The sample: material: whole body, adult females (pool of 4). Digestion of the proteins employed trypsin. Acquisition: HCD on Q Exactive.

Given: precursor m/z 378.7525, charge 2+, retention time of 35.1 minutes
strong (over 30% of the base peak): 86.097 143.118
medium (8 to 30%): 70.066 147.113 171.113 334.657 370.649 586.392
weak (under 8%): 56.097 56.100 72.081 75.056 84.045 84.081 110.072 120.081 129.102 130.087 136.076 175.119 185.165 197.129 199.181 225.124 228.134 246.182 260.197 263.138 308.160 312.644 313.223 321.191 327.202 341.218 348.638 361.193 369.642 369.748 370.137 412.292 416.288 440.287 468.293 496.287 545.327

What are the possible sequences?
GIGLGLVK, high, 98%

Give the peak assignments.
72.08: Imm-V, 84.08: Imm-K-NH3, 86.10: Imm-L/I, 129.10: y1-H2O, 130.09: y1-NH3, 143.12: a2, 147.11: y1, 171.11: b2, 228.13: b3, 246.18: y2, 313.22: a4, 341.22: b4, 369.75: prec-H2O^2, 416.29: y4, 586.39: y6

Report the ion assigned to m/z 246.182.
The peak at m/z 246.182 is the ion y2, which here means the last 2 residues (VK), charge 1+.

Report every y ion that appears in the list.
y1, y2, y4 and y6.

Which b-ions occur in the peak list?
b2, b3 and b4.